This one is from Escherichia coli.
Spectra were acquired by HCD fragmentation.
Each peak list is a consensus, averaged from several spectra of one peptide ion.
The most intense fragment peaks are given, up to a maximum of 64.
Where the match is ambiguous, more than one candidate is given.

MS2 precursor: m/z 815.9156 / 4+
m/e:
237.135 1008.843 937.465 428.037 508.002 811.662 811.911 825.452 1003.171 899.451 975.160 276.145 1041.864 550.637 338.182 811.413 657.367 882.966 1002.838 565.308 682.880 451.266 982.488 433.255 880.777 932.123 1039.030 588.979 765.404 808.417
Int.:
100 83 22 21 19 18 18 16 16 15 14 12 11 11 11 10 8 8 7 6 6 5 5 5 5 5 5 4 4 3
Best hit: HVTLNGSEESIITDDERPFVAHRPSAVQR, probability 90%
Modifications: none
Molecular formula: C139H222N44O47
Theoretical neutral mass: 3259.6334 Da
Order taken from the database: G6-E8, S10-D14, E16-R17, P18-R23, P24-R29
Ion assignments:
ion	m/z
b2	237.14
y27(3+)	1008.84
y25(3+)	937.47
parent-17(4+)	811.66
parent-17(4+) M+1	811.91
y14(2+)	825.45
y24(3+)	899.45
y26(3+)	975.16
y28(3+)	1041.86
y14(3+)	550.64
b3	338.18
parent-18(4+)	811.41
y6	657.37
y15(2+)	882.97
b5	565.31
y12(2+)	682.88
b4	451.27
y17-17(2+)	982.49
b4-18	433.26
y18-17(2+)	1039.03
y15(3+)	588.98
y20(3+)	765.40
y21(3+)	808.42